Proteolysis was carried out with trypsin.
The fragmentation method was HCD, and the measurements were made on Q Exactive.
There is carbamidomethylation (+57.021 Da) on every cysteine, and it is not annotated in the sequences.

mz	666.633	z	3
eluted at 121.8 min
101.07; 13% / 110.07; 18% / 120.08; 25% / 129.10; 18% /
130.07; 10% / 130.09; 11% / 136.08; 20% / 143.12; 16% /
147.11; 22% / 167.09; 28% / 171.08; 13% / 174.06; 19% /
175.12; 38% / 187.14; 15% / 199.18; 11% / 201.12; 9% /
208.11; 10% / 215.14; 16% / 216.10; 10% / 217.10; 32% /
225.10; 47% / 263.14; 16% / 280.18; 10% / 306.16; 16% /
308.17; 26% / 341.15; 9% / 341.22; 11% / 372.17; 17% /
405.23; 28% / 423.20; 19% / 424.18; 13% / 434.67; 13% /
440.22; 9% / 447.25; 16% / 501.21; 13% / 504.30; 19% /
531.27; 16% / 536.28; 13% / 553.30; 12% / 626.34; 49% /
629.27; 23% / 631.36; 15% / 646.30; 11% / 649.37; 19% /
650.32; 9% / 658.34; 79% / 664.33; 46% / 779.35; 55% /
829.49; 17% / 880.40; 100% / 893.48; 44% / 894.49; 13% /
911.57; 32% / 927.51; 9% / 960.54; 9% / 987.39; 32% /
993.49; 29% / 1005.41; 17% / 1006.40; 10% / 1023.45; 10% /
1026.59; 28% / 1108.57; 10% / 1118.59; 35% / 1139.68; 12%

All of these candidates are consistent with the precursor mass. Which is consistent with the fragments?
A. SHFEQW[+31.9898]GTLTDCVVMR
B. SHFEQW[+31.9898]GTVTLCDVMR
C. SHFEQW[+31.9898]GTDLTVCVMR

Best fit: A

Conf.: probable, 85%
Explained peaks: 101.07 is immonium Q | 110.07 is immonium H | 120.08 is immonium F | 175.12 is y1 | 225.10 is b2 | 306.16 is y2 | 372.17 is b3 | 405.23 is y3 | 424.18 is b6^2 | 501.21 is b4 | 504.30 is y4 | 629.27 is b5 | 664.33 is y5 | 779.35 is y6 | 880.40 is y7 | 987.39 is b8-H2O | 993.49 is y8 | 1005.41 is b8